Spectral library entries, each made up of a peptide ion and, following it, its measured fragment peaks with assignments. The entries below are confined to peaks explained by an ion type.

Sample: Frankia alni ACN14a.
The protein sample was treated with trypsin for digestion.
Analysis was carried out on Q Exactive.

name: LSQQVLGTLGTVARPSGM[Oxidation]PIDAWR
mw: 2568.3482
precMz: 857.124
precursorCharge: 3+
x: [200.139, 201.123, 216.098, 228.134, 257.124, 311.171, 329.181, 344.156, 356.193, 432.235, 439.232, 443.225, 457.240, 528.315, 538.298, 539.286, 556.309, 669.393, 686.844, 736.376, 757.405, 783.413, 786.904, 815.412, 839.954, 871.954, 890.479, 918.990, 922.479, 941.984, 942.485, 950.990, 975.533, 998.529, 1007.531, 1025.066, 1057.066, 1089.099, 1112.592, 1121.099]
rel: [5, 6, 11, 6, 18, 17, 8, 18, 5, 44, 5, 14, 23, 7, 9, 9, 22, 6, 4, 5, 6, 25, 6, 31, 15, 16, 15, 82, 14, 6, 9, 77, 100, 9, 90, 39, 34, 21, 7, 19]
assignment: ["internal-QV-CO", "b(2)", "internal-SQ", "internal-QV", "internal-QQ", "b(3)-H2O", "b(3)", "internal-SQQ", "internal-QQV", "y(3)", "b(4)-H2O", "internal-SQQV", "b(4)", "a(5)", "b(5)-H2O", "b(5)-NH3", "b(5)", "b(6)", "y(12)++", "y(13)++", "y(6)", "y(15)-CH4SO++", "y(14)++", "y(15)++", "y(16)-CH4SO++", "y(16)++", "y(17)-CH4SO++", "y(18)-CH4SO++", "y(17)++", "y(18)-H2O++", "y(18)-NH3++", "y(18)++", "y(19)-CH4SO++", "y(19)-H2O++", "y(19)++", "y(20)-CH4SO++", "y(20)++", "y(21)-CH4SO++", "y(21)-NH3++", "y(21)++"]
Posterior probability: 99%

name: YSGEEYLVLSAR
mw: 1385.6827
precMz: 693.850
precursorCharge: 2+
x: [102.056, 136.076, 145.061, 159.076, 175.119, 185.165, 187.072, 213.160, 223.108, 233.092, 241.082, 246.156, 251.103, 256.093, 259.092, 265.119, 274.103, 277.155, 290.114, 293.113, 308.124, 316.114, 316.161, 333.188, 403.146, 409.172, 419.157, 429.247, 437.169, 446.273, 538.217, 545.341, 548.199, 566.207, 658.428, 821.490, 932.523, 950.532, 1079.571, 1136.598, 1205.611, 1223.628]
rel: [5, 100, 5, 4, 13, 2, 12, 2, 42, 8, 2, 6, 22, 2, 5, 2, 11, 2, 15, 4, 4, 9, 4, 22, 5, 5, 4, 2, 6, 33, 2, 40, 6, 5, 44, 47, 4, 37, 8, 49, 3, 28]
assignment: ["immonium E", "immonium Y", "internal-SG", "internal-SA", "y(1)", "internal-LV-CO", "internal-GE", "internal-LV", "a(2)", "b(2)-H2O", "internal-EE-H2O", "y(2)", "b(2)", "internal-SGE-H2O", "internal-EE", "internal-EY-CO", "internal-SGE", "internal-YL", "b(3)-H2O", "internal-EY", "b(3)", "internal-GEE", "y(3)-NH3", "y(3)", "internal-SGEE", "a(4)", "b(4)-H2O", "y(4)-NH3", "b(4)", "y(4)", "a(5)", "y(5)", "b(5)-H2O", "b(5)", "y(6)", "y(7)", "y(8)-H2O", "y(8)", "y(9)", "y(10)", "y(11)-H2O", "y(11)"]
Posterior probability: 99%

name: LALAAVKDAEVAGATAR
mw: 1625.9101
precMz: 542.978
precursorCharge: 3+
x: [157.134, 158.093, 175.119, 185.129, 246.156, 256.165, 298.212, 327.201, 347.203, 475.263, 528.290, 544.788, 546.300, 645.372, 665.360, 721.899, 757.413, 774.412, 845.448, 960.475, 982.563, 1088.567]
rel: [77, 12, 84, 100, 25, 29, 14, 12, 11, 88, 12, 20, 74, 23, 25, 12, 13, 13, 22, 43, 19, 20]
assignment: ["a(2)", "y(1)-NH3", "y(1)", "b(2)", "y(2)", "internal-ALA", "b(3)", "internal-ALAA", "y(3)", "y(5)", "y(6)-H2O", "y(11)++", "y(6)", "y(7)", "y(14)++", "y(15)++", "y(16)++", "y(8)", "y(9)", "y(10)", "b(10)", "y(11)"]
Posterior probability: 99%